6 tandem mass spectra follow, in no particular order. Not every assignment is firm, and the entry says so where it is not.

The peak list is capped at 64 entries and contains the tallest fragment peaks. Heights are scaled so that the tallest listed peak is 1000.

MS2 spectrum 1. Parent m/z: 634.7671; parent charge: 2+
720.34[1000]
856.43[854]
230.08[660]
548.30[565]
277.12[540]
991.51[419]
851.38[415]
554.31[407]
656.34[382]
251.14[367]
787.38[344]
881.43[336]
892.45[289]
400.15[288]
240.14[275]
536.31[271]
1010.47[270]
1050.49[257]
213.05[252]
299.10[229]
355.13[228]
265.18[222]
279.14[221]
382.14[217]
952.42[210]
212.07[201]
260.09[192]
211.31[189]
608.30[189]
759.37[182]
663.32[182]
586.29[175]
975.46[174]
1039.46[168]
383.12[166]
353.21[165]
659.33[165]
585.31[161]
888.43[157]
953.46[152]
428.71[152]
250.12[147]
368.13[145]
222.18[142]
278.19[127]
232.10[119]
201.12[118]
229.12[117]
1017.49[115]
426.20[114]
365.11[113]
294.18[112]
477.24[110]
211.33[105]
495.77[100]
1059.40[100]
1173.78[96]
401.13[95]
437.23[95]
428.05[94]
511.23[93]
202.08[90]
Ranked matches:
#1 DNSTMGYM(+15.99)MAK(+4.03): fairly confident
#2 DNSTMGYMM(+15.99)AK(+4.03): doubtful
PTMs: oxidation on M8 and a SILAC label on K11; Calculated monoisotopic mass: 1267.5185 Da; Cleavages seen: 7 of 10; Neutral mass: 1267.520 Da
Peak labels, assuming the first: 222.18: y2 | 353.21: y3 | 663.32: y5 | 720.34: y6 | 851.38: y7 | 426.20: y7(2+) | 952.42: y8 | 1039.46: y9 | 230.08: b2 | 656.34: y6-CH4SO | 787.38: y7-CH4SO | 888.43: y8-CH4SO | 975.46: y9-CH4SO | 511.23: y9-H2O(2+) | 212.07: b2-H2O | 213.05: b2-NH3 | 299.10: b3-H2O | 400.15: b4-H2O | 401.13: b4-NH3 | 202.08: a2 | 368.13: internal GYM(+15.99)

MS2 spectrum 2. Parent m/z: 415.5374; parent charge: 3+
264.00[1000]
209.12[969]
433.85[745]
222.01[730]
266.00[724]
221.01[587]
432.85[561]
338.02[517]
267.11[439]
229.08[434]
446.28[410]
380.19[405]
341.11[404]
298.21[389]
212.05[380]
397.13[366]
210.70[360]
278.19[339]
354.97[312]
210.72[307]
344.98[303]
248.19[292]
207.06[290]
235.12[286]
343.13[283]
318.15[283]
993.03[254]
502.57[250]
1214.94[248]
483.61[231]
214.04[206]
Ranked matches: no confident match
Neutral mass: 1243.590 Da

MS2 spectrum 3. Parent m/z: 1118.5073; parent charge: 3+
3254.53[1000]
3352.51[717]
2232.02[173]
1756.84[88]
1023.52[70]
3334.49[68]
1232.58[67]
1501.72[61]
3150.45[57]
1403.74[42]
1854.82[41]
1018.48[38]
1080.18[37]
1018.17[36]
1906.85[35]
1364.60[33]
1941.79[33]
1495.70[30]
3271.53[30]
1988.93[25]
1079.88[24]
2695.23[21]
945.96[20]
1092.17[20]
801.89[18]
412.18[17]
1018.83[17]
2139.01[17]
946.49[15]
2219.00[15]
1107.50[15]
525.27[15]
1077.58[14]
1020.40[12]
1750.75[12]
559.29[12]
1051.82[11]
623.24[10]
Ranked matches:
#1 SDSIRPALNS(+79.97)PVERPSSDQEEGETSAQTER at M+1: tentative
Neutral mass: 3352.500 Da (M+1 peak)
Peak labels: 1107.50: y10 | 1364.60: y12 | 1750.75: y16 | 1906.85: y17 | 2232.02: y20 | 3150.45: y28 | 559.29: b5 | 801.89: b14(2+) | 1988.93: b18 | 1023.52: b10-H3PO4 | 945.96: b18-H3PO4(2+) | 3352.51: parent

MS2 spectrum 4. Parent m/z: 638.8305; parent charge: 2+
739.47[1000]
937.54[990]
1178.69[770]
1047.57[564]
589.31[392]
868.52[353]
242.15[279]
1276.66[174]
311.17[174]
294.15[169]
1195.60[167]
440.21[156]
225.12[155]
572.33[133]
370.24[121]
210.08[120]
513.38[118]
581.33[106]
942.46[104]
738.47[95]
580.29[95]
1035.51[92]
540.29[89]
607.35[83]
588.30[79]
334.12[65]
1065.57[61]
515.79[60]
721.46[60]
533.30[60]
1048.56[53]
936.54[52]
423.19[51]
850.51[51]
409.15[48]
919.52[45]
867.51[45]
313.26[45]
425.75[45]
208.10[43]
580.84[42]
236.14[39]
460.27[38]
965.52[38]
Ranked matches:
#1 LQS(+79.97)EPESIR(+6.02)K(+4.03): confident
PTMs: phosphorylation on S3, a heavy SILAC label on R9 and a SILAC label on K10; Calculated monoisotopic mass: 1275.6469 Da; Cleavages seen: 5 of 9; Organism: Homo sapiens; Neutral mass: 1275.646 Da
Peak labels: 313.26: y2 | 513.38: y4 | 739.47: y6 | 370.24: y6(2+) | 868.52: y7 | 1035.51: y8 | 242.15: b2 | 409.15: b3 | 721.46: y6-H2O | 850.51: y7-H2O | 425.75: y7-H2O(2+) | 937.54: y8-H3PO4 | 533.30: y9-H3PO4(2+) | 225.12: b2-NH3 | 311.17: b3-H3PO4 | 440.21: b4-H3PO4 | 1276.66: parent

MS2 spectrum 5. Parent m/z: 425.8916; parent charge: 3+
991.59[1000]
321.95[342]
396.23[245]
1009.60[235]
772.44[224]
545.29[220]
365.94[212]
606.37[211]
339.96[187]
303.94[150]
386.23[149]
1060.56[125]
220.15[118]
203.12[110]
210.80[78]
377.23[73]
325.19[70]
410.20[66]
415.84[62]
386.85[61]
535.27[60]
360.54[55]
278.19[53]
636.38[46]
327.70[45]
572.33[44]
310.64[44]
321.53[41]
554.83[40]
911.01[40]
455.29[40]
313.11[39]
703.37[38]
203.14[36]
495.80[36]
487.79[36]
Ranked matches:
#1 SVGR(+6.02)PS(+79.97)PLASGR(+6.02): leaning
Neutral mass: 1274.653 Da
Peak labels: 325.19: y3 | 396.23: y4 | 606.37: y6 | 545.29: y10(2+) | 220.15: y2-H2O | 772.44: y8-H3PO4 | 991.59: y10-H3PO4 | 572.33: b6-H3PO4

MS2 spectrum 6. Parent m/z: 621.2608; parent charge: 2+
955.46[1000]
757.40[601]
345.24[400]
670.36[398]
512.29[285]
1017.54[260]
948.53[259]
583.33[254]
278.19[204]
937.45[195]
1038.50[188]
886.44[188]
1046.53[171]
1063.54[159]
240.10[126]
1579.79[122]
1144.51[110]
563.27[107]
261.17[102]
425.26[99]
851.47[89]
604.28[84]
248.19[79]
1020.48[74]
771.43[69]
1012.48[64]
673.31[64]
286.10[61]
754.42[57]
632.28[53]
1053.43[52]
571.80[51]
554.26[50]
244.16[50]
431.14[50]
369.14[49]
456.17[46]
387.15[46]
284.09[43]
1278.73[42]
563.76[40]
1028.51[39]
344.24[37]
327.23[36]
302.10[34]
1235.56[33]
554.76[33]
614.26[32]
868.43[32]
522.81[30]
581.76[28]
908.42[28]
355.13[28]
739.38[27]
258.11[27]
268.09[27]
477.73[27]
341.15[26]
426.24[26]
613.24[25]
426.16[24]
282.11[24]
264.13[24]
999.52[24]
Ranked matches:
#1 STS(+79.97)ESSASFPR(+6.02): fairly confident
PTMs: phosphorylation on S3 and a heavy SILAC label on R11; Calculated monoisotopic mass: 1240.5068 Da; Cleavages seen: 8 of 10; Organism: Homo sapiens; Neutral mass: 1240.507 Da
Peak labels: 278.19: y2 | 425.26: y3 | 512.29: y4 | 583.33: y5 | 670.36: y6 | 757.40: y7 | 886.44: y8 | 1053.43: y9 | 261.17: y2-NH3 | 739.38: y7-H2O | 868.43: y8-H2O | 955.46: y9-H3PO4 | 258.11: b3-H3PO4 | 387.15: b4-H3PO4

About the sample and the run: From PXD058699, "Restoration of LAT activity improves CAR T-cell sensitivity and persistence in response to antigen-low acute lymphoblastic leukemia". Material from Homo sapiens was analysed. The digesting enzyme was trypsin. Instrument for these spectra: Q Exactive HF-X. Multiply charged fragments may be listed at their singly charged m/z, since the data were charge-deconvoluted.